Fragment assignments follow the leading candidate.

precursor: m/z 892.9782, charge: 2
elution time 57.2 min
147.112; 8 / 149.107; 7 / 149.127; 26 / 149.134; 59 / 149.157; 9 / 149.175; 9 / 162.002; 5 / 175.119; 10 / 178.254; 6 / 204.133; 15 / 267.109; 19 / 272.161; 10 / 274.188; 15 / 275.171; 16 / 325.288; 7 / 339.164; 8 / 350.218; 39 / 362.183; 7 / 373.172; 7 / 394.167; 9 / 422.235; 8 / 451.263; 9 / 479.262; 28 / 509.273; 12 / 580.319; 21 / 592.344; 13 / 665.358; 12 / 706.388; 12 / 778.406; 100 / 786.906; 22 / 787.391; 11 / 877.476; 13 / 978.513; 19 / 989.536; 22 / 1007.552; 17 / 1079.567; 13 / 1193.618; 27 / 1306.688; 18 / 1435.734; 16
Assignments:
ion	m/z
y1+	147.112
y2+	204.133
y3+	275.171
y4+	422.235
y5+	509.273
y6+	580.319
y8+	778.406
y9+	877.476
y10+	978.513
y11+	1079.567
y12+	1193.618
y13+	1306.688
y14+	1435.734
y15++	786.906
b3+	350.218
b4+	479.262
b5+	592.344
b6+	706.388
b9+	1007.552
b9-H2O+	989.536
a4+	451.263
internal HE	267.109
Rank 1: IVHELNTTVPTASFAGK (0.99)
PTMs: none
Calculated monoisotopic mass: 1783.9468 Da
Precursor mass error: -2.8 ppm
Share of listed intensity explained: 68%
Bonds covered: 14 of 16
Source protein: Protein MIX23 (MIX23, Q4VC31)
Taxon: Homo sapiens
Precursor neutral mass: 1783.942 Da

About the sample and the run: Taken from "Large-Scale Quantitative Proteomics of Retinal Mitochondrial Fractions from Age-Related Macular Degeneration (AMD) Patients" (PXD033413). The specimen is from Homo sapiens. Sample conditions: material: retinal pigment epithelium, organelle-enriched fraction; clinical group: early AMD (Minnesota Grading System stage 2). Proteolytic enzyme: trypsin. Tandem mass spectra were obtained on Orbitrap Fusion Lumos.